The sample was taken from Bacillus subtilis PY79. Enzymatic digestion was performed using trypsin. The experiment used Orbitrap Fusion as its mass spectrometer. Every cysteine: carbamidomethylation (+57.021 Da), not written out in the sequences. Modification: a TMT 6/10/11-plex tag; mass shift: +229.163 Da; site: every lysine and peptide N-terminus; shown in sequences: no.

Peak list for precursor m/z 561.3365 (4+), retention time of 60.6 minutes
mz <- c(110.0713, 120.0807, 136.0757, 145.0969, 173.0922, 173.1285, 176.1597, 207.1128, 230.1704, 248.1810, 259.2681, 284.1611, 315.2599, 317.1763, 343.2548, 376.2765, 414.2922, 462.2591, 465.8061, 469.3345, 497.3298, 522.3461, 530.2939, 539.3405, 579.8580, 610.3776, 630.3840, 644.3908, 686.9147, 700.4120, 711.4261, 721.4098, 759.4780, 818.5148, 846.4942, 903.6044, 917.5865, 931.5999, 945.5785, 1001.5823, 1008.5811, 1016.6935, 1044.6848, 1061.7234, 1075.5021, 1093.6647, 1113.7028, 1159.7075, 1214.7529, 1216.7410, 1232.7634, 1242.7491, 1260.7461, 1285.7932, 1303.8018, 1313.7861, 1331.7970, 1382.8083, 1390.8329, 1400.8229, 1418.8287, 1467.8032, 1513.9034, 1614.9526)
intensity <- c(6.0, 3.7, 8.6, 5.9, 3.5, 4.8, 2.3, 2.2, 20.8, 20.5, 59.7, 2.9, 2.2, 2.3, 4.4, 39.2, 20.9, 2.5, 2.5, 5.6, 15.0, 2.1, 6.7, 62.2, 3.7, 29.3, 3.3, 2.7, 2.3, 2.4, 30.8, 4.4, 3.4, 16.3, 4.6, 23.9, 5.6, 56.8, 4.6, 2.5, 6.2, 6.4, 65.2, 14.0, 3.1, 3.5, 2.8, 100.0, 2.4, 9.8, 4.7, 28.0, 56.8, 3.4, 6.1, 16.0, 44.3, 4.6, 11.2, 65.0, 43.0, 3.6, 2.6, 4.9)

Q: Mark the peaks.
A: y1 376.2765; y2 539.3405; y3 610.3776; y4 711.4261; b4 818.5148; b5 931.5999; b6 1044.6848; b7 1159.7075; b9 1331.7970; b10 1418.8287; b8-H2O 1242.7491; b9-H2O 1313.7861; b10-H2O 1400.8229; b11-H2O 1513.9034; b12-H2O 1614.9526; a5 903.6044; a6 1016.6935; a9 1303.8018; a10 1390.8329; internal-TA-CO 145.0969; internal-TA 173.0922; immonium Y 136.0757; intact tag 230.1704

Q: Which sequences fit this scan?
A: KGSSIIN(deam)TASITAYK
Conf.: secure

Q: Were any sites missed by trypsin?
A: 1 skipped, after K1.

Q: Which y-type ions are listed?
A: y1, y2, y3 and y4.

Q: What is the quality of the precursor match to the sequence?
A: A theoretical m/z of 561.3370 puts the error at -0.9 ppm.

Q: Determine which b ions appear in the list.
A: b4, b5, b6, b7, b9 and b10.